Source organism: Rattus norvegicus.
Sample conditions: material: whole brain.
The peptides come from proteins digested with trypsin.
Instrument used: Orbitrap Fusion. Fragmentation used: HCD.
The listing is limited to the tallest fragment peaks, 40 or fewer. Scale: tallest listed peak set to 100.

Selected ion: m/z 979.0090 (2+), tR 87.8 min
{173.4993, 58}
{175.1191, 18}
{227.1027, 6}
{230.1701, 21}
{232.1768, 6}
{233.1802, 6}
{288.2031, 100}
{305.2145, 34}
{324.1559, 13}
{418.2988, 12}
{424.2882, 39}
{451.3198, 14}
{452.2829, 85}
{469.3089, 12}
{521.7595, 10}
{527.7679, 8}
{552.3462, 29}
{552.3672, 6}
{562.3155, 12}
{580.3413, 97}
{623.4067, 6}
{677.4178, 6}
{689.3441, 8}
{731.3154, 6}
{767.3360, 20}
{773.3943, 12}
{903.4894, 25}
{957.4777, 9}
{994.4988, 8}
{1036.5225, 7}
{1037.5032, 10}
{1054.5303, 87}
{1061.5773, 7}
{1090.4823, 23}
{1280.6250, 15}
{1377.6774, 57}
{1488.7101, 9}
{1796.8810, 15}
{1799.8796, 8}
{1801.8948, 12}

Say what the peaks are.
175.1191 -> y1; 288.2031 -> y2; 773.3943 -> y6; 957.4777 -> y8; 1054.5303 -> y9; 527.7679 -> y9++; 1280.6250 -> y11; 1377.6774 -> y12; 689.3441 -> y12++; 452.2829 -> b1; 580.3413 -> b2; 903.4894 -> b5; 1036.5225 -> y9-H2O; 1037.5032 -> y9-NH3; 1488.7101 -> y13-NH3; 424.2882 -> a1; 552.3462 -> a2; 227.1027 -> internal PE; 324.1559 -> internal PPE; 305.2145 -> intact tag

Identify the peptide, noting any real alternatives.
[+304.2071]-FQPPEPPSPWSDIR (0.99)

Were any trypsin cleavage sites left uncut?
No missed sites.

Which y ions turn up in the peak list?
y1, y2, y6, y8, y9, y11 and y12.

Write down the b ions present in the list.
b1, b2 and b5.

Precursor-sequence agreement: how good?
-1.6 ppm, based on a calculated m/z of 979.0106.